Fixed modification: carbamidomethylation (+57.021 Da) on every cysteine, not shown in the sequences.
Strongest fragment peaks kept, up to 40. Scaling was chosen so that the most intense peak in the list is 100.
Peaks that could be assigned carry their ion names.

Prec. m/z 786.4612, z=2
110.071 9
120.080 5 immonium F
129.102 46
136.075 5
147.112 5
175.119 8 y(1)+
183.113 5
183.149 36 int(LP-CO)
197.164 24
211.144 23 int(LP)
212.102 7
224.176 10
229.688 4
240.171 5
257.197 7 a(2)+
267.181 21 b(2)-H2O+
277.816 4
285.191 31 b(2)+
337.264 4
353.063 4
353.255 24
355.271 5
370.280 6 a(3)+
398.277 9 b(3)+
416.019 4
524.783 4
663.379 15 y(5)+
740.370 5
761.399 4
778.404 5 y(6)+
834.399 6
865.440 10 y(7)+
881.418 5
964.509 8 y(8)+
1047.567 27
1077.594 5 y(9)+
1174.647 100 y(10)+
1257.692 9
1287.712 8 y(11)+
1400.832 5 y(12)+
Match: [Carbamyl]-KLLPLVSDEVFIR, probability 0.99
Modifications: carbamylation on the N-terminus
Precursor mass error: -0.3 ppm
Intensity explained: 57%
Bonds covered: 9 of 12
Organism: Homo sapiens
Observed mass: 1570.908 Da
Stretches of unproven order: E9-I12

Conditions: Species: Homo sapiens. Recorded for this sample: material: lung tissue; clinical group: adjacent non-tumor lung; method: label-free LC-MS/MS, Q Exactive, basic reversed-phase fractionation; fraction: bRPLC fraction 11. Protein cleavage by trypsin. Fragment ions were generated by HCD.